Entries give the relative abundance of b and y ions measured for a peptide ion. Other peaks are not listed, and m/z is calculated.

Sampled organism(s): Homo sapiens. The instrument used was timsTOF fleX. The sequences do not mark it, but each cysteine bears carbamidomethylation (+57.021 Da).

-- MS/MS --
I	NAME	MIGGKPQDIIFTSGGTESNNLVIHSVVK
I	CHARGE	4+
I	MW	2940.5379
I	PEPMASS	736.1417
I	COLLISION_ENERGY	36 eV
No. | m/z | I(rel) | ion
:--- | :--- | :--- | :---
1 | 748.907 | 0.788 | y(14)²⁺
2 | 802.411 | 0.294 | b(16)²⁺
3 | 827.408 | 0.729 | b(8)
4 | 871.458 | 0.435 | y(17)²⁺
5 | 940.492 | 0.553 | b(9)
6 | 944.992 | 0.600 | y(18)²⁺
7 | 967.470 | 0.271 | b(19)²⁺
8 | 1001.534 | 1.000 | y(19)²⁺
9 | 1008.620 | 0.341 | y(9)
10 | 1024.491 | 0.682 | b(20)²⁺
11 | 1053.576 | 0.353 | b(10)
12 | 1081.033 | 0.447 | b(21)²⁺

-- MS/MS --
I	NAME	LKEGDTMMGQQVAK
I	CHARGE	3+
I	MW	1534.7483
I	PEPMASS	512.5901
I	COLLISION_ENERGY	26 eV
No. | m/z | I(rel) | ion
:--- | :--- | :--- | :---
1 | 630.357 | 1.000 | y(6)
2 | 647.792 | 0.183 | y(12)²⁺
3 | 761.397 | 0.310 | y(7)
4 | 775.365 | 0.169 | b(7)
5 | 892.438 | 0.873 | y(8)
6 | 906.406 | 0.155 | b(8)
7 | 963.427 | 0.324 | b(9)

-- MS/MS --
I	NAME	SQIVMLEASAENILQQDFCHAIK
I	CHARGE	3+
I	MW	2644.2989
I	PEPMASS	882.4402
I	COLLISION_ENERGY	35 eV
No. | m/z | I(rel) | ion
:--- | :--- | :--- | :---
1 | 872.455 | 0.474 | b(8)
2 | 887.433 | 0.228 | y(15)²⁺
3 | 922.952 | 0.965 | y(16)²⁺
4 | 959.487 | 1.000 | b(9)
5 | 987.473 | 0.930 | y(17)²⁺
6 | 1044.015 | 0.807 | y(18)²⁺
7 | 1109.535 | 1.000 | y(19)²⁺
8 | 1372.704 | 0.842 | y(11)

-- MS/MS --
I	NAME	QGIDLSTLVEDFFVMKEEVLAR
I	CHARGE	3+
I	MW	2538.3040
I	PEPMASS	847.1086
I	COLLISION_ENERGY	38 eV
No. | m/z | I(rel) | ion
:--- | :--- | :--- | :---
1 | 742.384 | 0.052 | y(12)²⁺
2 | 828.446 | 0.195 | b(8)
3 | 912.466 | 0.124 | b(16)²⁺
4 | 912.982 | 0.281 | y(15)²⁺
5 | 927.515 | 0.037 | b(9)
6 | 963.506 | 0.243 | y(16)²⁺
7 | 975.529 | 0.183 | y(8)
8 | 1007.022 | 1.000 | y(17)²⁺
9 | 1063.564 | 0.041 | y(18)²⁺
10 | 1074.598 | 0.079 | y(9)
11 | 1121.077 | 0.124 | y(19)²⁺
12 | 1177.619 | 0.112 | y(20)²⁺
13 | 1368.734 | 0.157 | y(11)

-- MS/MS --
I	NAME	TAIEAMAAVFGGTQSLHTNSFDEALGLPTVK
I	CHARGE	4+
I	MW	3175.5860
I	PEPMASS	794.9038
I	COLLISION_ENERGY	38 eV
No. | m/z | I(rel) | ion
:--- | :--- | :--- | :---
1 | 759.371 | 0.532 | b(8)
2 | 858.439 | 0.213 | b(9)
3 | 927.551 | 1.000 | y(9)
4 | 979.005 | 0.234 | y(18)²⁺
5 | 1005.507 | 0.255 | b(10)
6 | 1042.578 | 0.617 | y(10)
7 | 1062.529 | 0.915 | b(11)
8 | 1086.550 | 1.000 | y(21)²⁺

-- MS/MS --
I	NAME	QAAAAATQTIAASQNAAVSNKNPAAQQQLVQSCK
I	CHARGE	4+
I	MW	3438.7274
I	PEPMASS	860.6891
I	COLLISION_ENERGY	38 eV
No. | m/z | I(rel) | ion
:--- | :--- | :--- | :---
1 | 857.439 | 0.234 | y(15)²⁺
2 | 927.489 | 0.404 | b(10)
3 | 950.489 | 0.553 | y(17)²⁺
4 | 986.007 | 0.220 | y(18)²⁺
5 | 990.504 | 0.284 | y(8)
6 | 998.527 | 0.092 | b(11)
7 | 1021.526 | 0.177 | y(19)²⁺
8 | 1042.030 | 0.071 | b(22)²⁺
9 | 1069.564 | 0.163 | b(12)
10 | 1078.547 | 1.000 | y(20)²⁺
11 | 1126.075 | 0.085 | b(24)²⁺
12 | 1142.577 | 0.291 | y(21)²⁺
13 | 1156.596 | 0.156 | b(13)
14 | 1189.599 | 0.085 | y(10)
15 | 1289.652 | 0.149 | b(27)²⁺

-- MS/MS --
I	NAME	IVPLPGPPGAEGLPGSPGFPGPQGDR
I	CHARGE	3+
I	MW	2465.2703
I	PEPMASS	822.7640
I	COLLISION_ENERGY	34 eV
No. | m/z | I(rel) | ion
:--- | :--- | :--- | :---
1 | 873.421 | 0.415 | y(8)
2 | 930.443 | 0.400 | y(9)
3 | 1022.498 | 1.000 | y(22)²⁺
4 | 1027.496 | 0.815 | y(10)
5 | 1028.578 | 0.723 | b(11)
6 | 1085.599 | 0.692 | b(12)
7 | 1127.566 | 0.169 | y(24)²⁺
8 | 1171.549 | 0.446 | y(12)

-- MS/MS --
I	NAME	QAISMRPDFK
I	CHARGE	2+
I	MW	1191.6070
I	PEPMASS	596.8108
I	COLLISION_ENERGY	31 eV
No. | m/z | I(rel) | ion
:--- | :--- | :--- | :---
1 | 793.403 | 0.234 | y(6)
2 | 880.435 | 0.745 | y(7)
3 | 899.440 | 0.234 | b(8)
4 | 993.519 | 1.000 | y(8)
5 | 1046.509 | 0.298 | b(9)
6 | 1064.556 | 0.447 | y(9)

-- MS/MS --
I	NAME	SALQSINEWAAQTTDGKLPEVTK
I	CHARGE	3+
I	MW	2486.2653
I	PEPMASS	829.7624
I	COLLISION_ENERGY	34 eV
No. | m/z | I(rel) | ion
:--- | :--- | :--- | :---
1 | 814.503 | 0.016 | y(7)
2 | 843.421 | 0.021 | b(8)
3 | 871.525 | 0.016 | y(8)
4 | 887.455 | 0.073 | y(16)²⁺
5 | 944.476 | 0.722 | y(17)²⁺
6 | 957.981 | 0.133 | b(18)²⁺
7 | 986.552 | 0.070 | y(9)
8 | 1001.018 | 0.495 | y(18)²⁺
9 | 1006.508 | 0.062 | b(19)²⁺
10 | 1029.500 | 0.089 | b(9)
11 | 1044.534 | 1.000 | y(19)²⁺
12 | 1071.029 | 0.035 | b(20)²⁺
13 | 1087.599 | 0.040 | y(10)
14 | 1100.537 | 0.038 | b(10)
15 | 1108.563 | 0.163 | y(20)²⁺
16 | 1165.105 | 0.121 | y(21)²⁺
17 | 1171.087 | 0.063 | b(22)²⁺
18 | 1171.574 | 0.063 | b(11)
19 | 1188.647 | 0.065 | y(11)
20 | 1316.706 | 0.017 | y(12)
21 | 1458.780 | 0.083 | y(14)

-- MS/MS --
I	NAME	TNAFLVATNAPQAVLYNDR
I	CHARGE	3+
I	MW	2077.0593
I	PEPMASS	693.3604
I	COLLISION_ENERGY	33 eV
No. | m/z | I(rel) | ion
:--- | :--- | :--- | :---
1 | 850.442 | 0.087 | y(7)
2 | 932.484 | 0.238 | b(9)
3 | 978.500 | 0.444 | y(8)
4 | 1003.521 | 1.000 | b(10)
5 | 1075.553 | 0.349 | y(9)

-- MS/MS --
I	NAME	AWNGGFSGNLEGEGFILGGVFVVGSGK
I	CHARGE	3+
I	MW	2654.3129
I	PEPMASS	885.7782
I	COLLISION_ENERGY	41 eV
No. | m/z | I(rel) | ion
:--- | :--- | :--- | :---
1 | 668.885 | 0.181 | y(14)²⁺
2 | 777.331 | 0.127 | b(8)
3 | 792.461 | 0.044 | y(8)
4 | 849.483 | 0.136 | y(9)
5 | 882.980 | 0.321 | y(18)²⁺
6 | 891.374 | 0.251 | b(9)
7 | 906.504 | 0.092 | y(10)
8 | 1004.458 | 0.092 | b(10)
9 | 1012.028 | 0.146 | y(21)²⁺
10 | 1019.588 | 1.000 | y(11)
11 | 1114.073 | 0.092 | y(23)²⁺
12 | 1132.672 | 0.149 | y(12)
13 | 1133.501 | 0.187 | b(11)
14 | 1190.522 | 0.197 | b(12)

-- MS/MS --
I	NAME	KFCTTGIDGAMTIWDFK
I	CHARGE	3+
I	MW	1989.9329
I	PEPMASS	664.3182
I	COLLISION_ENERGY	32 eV
No. | m/z | I(rel) | ion
:--- | :--- | :--- | :---
1 | 506.252 | 1.000 | y(8)²⁺
2 | 537.249 | 0.182 | b(4)
3 | 638.297 | 0.255 | b(5)
4 | 695.318 | 0.218 | b(6)
5 | 808.402 | 0.964 | b(7)
6 | 809.419 | 0.200 | y(6)
7 | 923.429 | 0.200 | b(8)
8 | 940.460 | 1.000 | y(7)
9 | 980.451 | 0.364 | b(9)
10 | 1011.497 | 0.836 | y(8)
11 | 1051.488 | 0.927 | b(10)
12 | 1183.545 | 0.927 | y(10)